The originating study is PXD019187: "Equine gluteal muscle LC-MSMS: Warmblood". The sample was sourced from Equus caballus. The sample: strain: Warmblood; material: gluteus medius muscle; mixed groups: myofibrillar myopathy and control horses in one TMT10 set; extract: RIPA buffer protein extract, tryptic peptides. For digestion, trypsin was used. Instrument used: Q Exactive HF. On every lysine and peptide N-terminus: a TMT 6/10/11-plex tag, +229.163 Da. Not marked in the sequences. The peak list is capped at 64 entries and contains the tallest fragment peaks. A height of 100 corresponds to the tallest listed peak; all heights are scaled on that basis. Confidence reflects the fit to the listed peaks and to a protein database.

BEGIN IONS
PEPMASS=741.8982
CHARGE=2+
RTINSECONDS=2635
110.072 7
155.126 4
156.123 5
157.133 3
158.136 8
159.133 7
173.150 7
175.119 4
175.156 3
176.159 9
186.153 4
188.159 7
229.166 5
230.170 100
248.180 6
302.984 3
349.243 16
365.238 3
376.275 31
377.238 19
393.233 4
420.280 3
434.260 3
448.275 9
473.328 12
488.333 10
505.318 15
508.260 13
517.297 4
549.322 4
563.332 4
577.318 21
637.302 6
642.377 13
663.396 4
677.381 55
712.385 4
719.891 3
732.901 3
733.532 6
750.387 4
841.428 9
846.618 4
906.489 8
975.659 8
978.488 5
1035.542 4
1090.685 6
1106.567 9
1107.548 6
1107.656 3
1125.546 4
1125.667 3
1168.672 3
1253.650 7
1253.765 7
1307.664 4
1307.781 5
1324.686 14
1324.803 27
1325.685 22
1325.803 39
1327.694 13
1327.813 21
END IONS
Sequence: FAEYTHEK (high, 99%)
Theoretical neutral mass: 1481.7920 Da
Precursor mass error: -6.9 ppm
Explained intensity: 40%
Bonds covered: 6 of 7
Protein: Ryanodine receptor 1 (RYR1, A0A3Q2ID92)
Interpreted peaks: y1 (376.275), y2 (505.318), y3 (642.377), y5 (906.489), y7 (1106.567), b1 (377.238), b2 (448.275), b3 (577.318), b5 (841.428), b6 (978.488), a1 (349.243), a2 (420.280), a3 (549.322), precursor-H2O²⁺ (732.901), imm. H (110.072), tag ion (230.170)